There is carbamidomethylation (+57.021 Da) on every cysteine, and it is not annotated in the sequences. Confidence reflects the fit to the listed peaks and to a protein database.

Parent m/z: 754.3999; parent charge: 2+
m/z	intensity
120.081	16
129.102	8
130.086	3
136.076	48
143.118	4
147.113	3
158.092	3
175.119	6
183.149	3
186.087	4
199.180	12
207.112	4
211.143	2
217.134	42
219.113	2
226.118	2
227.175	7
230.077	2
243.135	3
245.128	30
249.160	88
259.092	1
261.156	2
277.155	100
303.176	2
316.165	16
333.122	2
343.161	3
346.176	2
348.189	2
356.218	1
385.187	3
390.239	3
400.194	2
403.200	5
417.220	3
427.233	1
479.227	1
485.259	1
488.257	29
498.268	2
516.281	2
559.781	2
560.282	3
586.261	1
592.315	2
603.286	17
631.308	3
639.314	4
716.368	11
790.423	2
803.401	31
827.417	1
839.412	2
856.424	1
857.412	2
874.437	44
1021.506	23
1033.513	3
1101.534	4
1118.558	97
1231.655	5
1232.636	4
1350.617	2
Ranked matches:
#1 YLIPFASLDANQR (99%)
Modified residues: none
Theoretical neutral mass: 1506.7831 Da
Mass error: +1.4 ppm
Intensity explained: 90%
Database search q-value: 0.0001
Source protein: Bifunctional DNA-directed RNA polymerase subunit beta-beta' (rpoBC, O25806)
Neutral mass: 1506.785 Da
What each peak is:
120.081	16	imm(F)
129.102	8	unknown
130.086	3	unknown
136.076	48	imm(Y)
143.118	4	unknown
147.113	3	unknown
158.092	3	y1-NH3
175.119	6	y1
183.149	3	int(IP-CO)
186.087	4	int(AN)
199.180	12	int(LI-CO)
207.112	4	unknown
211.143	2	int(IP)
217.134	42	int(PF-CO)
219.113	2	int(FA)
226.118	2	unknown
227.175	7	int(LI)
230.077	2	unknown
243.135	3	unknown
245.128	30	int(PF)
249.160	88	a2
259.092	1	unknown
261.156	2	unknown
277.155	100	b2
303.176	2	y2
316.165	16	int(PFA)
333.122	2	unknown
343.161	3	unknown
346.176	2	unknown
348.189	2	unknown
356.218	1	unknown
385.187	3	unknown
390.239	3	b3
400.194	2	y3-NH3
403.200	5	int(PFAS)
417.220	3	y3
427.233	1	unknown
479.227	1	unknown
485.259	1	unknown
488.257	29	y4
498.268	2	unknown
516.281	2	int(PFASL)
559.781	2	y10(2+)
560.282	3	y10(2+) isotope
586.261	1	y5-NH3
592.315	2	unknown
603.286	17	y5
631.308	3	int(PFASLD)
639.314	4	unknown
716.368	11	y6
790.423	2	unknown
803.401	31	y7
827.417	1	unknown
839.412	2	unknown
856.424	1	y8-H2O
857.412	2	y8-NH3
874.437	44	y8
1021.506	23	y9
1033.513	3	unknown
1101.534	4	y10-NH3
1118.558	97	y10
1231.655	5	unknown
1232.636	4	unknown
1350.617	2	unknown

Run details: Conditions of this sample: organism: Helicobacter pylori. For digestion, trypsin was used.